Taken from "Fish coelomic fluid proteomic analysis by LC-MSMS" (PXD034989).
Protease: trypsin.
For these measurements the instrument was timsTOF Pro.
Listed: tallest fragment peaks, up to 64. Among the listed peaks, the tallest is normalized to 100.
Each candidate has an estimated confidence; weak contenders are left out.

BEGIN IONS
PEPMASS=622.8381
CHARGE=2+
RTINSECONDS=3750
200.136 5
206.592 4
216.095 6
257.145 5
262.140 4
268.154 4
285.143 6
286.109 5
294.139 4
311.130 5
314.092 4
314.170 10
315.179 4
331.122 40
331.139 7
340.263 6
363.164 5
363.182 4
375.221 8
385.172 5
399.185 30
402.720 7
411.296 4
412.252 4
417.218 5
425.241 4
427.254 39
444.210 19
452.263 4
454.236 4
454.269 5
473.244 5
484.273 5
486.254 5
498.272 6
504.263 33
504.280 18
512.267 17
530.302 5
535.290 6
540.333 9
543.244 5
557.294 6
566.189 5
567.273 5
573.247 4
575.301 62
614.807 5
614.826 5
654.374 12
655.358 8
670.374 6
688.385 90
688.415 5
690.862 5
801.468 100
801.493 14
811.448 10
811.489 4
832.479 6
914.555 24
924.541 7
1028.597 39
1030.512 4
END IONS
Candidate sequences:
#1 SENILIAEIDK - 99%
Chemical formula: C54H93N13O20
Calculated mass: 1243.6660 Da
Error: -3.5 ppm
Bond coverage: 8 of 10
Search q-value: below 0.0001
Neutral mass: 1243.662 Da
Ion assignments:
  262.140 y2
  314.092 b3-17
  314.170 int IAE
  331.122 b3
  375.221 y3
  411.296 int ILIA
  427.254 int LIAE
  444.210 b4
  486.254 y4-18
  504.263 y4
  557.294 b5
  575.301 y5
  670.374 b6
  688.385 y6
  801.468 y7
  914.555 y8
  1028.597 y9